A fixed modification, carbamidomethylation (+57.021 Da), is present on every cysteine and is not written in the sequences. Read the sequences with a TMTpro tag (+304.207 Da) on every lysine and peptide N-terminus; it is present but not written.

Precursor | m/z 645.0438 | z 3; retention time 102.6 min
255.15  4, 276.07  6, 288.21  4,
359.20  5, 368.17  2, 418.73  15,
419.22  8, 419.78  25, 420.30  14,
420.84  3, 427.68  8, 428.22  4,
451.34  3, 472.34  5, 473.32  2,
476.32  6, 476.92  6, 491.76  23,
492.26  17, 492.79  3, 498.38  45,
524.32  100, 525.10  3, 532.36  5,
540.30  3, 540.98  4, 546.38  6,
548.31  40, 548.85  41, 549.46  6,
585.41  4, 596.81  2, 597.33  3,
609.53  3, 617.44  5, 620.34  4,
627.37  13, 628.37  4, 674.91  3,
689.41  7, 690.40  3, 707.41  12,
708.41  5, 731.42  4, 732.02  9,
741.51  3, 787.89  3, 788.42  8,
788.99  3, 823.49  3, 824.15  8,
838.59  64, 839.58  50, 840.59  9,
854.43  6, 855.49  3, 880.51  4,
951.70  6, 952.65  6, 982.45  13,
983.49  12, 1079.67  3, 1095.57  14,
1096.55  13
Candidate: EDASFQLPVGLLALR - firm
Chemical formula: C82[13C]7H146N20[15N]2O25
Mass error: +4.7 ppm
Share of listed intensity explained: 39%
Bond coverage: 10 of 14
Taxon: Streptomyces formicae
Order not shown by the fragments: E1-A3, V9-G10, L14-R15
Marked peaks:
m/z 288.21: y2
m/z 359.20: y3
m/z 419.78: y8^2
m/z 427.68: b5^2
m/z 472.34: y4
m/z 476.32: y9^2
m/z 491.76: b6^2
m/z 548.31: b7^2
m/z 585.41: y5
m/z 596.81: b8^2
m/z 620.34: b3
m/z 674.91: b10^2
m/z 689.41: b4-18
m/z 690.40: b4-18 M+1
m/z 707.41: b4
m/z 708.41: b4 M+1
m/z 731.42: b11^2
m/z 741.51: y7
m/z 788.42: b12^2
m/z 823.49: b13^2
m/z 838.59: y8
m/z 854.43: b5
m/z 855.49: b5 M+1
m/z 951.70: y9
m/z 982.45: b6
m/z 1079.67: y10
m/z 1095.57: b7

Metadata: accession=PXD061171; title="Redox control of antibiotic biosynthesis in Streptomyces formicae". The sample originates from Streptomyces formicae. Sample conditions: material: whole-cell biomass; medium: SFM agar; time: 5 days growth. Proteins were cut into peptides with trypsin. Acquisition: CID on Orbitrap Eclipse. Fragment m/z values are accurate only to about 0.5.